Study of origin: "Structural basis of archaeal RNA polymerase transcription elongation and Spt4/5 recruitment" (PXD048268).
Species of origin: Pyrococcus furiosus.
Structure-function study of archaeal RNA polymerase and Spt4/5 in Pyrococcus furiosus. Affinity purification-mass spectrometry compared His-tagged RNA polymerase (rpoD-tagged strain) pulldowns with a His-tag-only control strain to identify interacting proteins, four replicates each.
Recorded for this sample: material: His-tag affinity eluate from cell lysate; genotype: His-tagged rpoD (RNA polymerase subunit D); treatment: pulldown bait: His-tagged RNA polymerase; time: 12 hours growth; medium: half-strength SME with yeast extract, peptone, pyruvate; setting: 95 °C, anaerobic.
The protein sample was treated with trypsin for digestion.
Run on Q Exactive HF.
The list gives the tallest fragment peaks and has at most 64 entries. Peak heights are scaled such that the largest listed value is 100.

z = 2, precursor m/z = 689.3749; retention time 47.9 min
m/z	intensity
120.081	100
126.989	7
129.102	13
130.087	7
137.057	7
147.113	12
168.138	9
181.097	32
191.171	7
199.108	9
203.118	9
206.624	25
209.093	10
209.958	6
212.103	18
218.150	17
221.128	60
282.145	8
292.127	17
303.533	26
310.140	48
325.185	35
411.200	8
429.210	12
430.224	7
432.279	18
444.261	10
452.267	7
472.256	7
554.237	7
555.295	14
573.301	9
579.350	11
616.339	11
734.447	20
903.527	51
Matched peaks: 120.081 imm F, 129.102 y1-H2O, 130.087 y1-NH3, 147.113 y1, 199.108 a2, 209.093 b2-H2O, 212.103 PN internal, 218.150 y2, 310.140 b3-H2O, 325.185 PNL internal, 432.279 y4, 452.267 y8++, 472.256 FPNL internal, 573.301 PNLFT internal, 579.350 y5, 616.339 y11-NH3++, 903.527 y8
Possible sequences: {"EPTFPNLFTIAK": "strong"}
Modifications: none; Monoisotopic mass: 1376.7340 Da; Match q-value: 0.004; From protein: Membrane-bound hydrogenase subunit alpha (mbhL, Q8U0Z6); Measured neutral mass: 1376.735 Da